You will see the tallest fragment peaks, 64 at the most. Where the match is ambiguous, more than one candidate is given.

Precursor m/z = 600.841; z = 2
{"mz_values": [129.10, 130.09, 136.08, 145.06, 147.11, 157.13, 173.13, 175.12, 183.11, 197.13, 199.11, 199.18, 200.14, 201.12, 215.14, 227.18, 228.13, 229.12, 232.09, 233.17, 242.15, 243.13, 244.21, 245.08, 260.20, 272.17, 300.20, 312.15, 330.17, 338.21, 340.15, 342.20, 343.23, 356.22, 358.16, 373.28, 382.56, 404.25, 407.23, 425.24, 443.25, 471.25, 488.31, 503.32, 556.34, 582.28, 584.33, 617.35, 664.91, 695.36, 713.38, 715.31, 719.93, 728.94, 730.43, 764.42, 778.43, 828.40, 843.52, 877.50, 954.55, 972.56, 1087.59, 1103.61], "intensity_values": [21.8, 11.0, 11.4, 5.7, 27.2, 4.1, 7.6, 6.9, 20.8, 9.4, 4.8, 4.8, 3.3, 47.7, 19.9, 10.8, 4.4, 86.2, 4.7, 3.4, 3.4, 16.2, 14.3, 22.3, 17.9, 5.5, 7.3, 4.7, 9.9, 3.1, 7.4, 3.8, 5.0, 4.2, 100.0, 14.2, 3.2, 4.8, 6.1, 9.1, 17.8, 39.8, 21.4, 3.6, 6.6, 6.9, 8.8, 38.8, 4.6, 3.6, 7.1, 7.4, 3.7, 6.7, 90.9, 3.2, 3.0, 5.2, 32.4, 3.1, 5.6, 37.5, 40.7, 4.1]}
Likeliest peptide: LDEIIEDILK
Match confidence: 99%
Close rivals: n/a
Share of listed intensity explained: 80%; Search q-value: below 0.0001; Protein's organism: Entamoeba histolytica
Annotated peaks: [(147.11, "y1"), (260.20, "y2"), (373.28, "y3"), (488.31, "y4"), (617.35, "y5"), (730.43, "y6"), (843.52, "y7"), (972.56, "y8"), (1087.59, "y9"), (229.12, "b2"), (358.16, "b3"), (471.25, "b4"), (584.33, "b5"), (713.38, "b6"), (828.40, "b7"), (129.10, "y1-H2O"), (130.09, "y1-NH3"), (954.55, "y8-H2O"), (340.15, "b3-H2O"), (695.36, "b6-H2O"), (201.12, "a2"), (330.17, "a3"), (443.25, "a4"), (556.34, "a5"), (199.18, "internal-II-CO"), (215.14, "internal-EI-CO"), (227.18, "internal-II"), (243.13, "internal-EI"), (245.08, "internal-DE"), (338.21, "internal-EII-H2O"), (342.20, "internal-DIL"), (356.22, "internal-EII")]

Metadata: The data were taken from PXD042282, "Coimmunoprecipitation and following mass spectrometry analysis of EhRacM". The sample was obtained from Entamoeba histolytica HM-1:IMSS. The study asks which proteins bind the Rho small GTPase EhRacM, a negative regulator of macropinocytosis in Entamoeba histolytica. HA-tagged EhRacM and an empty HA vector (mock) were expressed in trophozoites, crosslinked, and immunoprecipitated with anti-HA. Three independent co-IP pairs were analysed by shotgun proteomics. Proteins were subjected to digestion with trypsin. Instrument | Orbitrap Fusion Lumos.